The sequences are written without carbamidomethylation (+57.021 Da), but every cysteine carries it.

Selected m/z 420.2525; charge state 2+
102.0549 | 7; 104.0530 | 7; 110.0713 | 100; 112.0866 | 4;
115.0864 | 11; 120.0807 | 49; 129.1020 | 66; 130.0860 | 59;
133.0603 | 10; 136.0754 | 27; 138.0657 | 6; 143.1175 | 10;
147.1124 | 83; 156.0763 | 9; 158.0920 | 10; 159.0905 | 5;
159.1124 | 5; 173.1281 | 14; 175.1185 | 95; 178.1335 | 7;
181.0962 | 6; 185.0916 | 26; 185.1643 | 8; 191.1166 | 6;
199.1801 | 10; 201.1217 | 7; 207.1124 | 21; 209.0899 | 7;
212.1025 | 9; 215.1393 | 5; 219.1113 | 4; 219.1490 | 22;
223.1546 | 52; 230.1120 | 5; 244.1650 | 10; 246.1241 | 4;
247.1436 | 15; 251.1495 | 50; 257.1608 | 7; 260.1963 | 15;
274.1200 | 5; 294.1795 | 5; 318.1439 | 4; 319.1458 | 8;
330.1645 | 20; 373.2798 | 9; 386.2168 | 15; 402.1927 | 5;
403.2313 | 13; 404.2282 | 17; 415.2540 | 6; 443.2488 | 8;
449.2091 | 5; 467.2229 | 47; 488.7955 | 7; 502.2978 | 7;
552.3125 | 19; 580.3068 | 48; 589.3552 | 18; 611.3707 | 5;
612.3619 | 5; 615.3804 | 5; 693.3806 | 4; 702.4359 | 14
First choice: HITDLIK
Match probability: 0.98
Calculated monoisotopic mass: 838.4913 Da; Error: -1.0 ppm; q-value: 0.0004; Precursor neutral mass: 838.490 Da
Fragment matches: 110.0713: imm. H; 129.1020: y1-H2O+; 130.0860: y1-NH3+; 147.1124: y1+; 215.1393: int(IT); 223.1546: a2+; 251.1495: b2+; 260.1963: y2+; 330.1645: int(ITD); 373.2798: y3+; 443.2488: int(ITDL); 449.2091: b4-H2O+; 467.2229: b4+; 552.3125: a5+; 580.3068: b5+; 589.3552: y5+; 702.4359: y6+

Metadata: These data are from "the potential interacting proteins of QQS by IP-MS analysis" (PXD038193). The sample was obtained from Arabidopsis thaliana. Proteins were proteolysed with trypsin. Acquisition details: instrument LTQ, fragmentation HCD.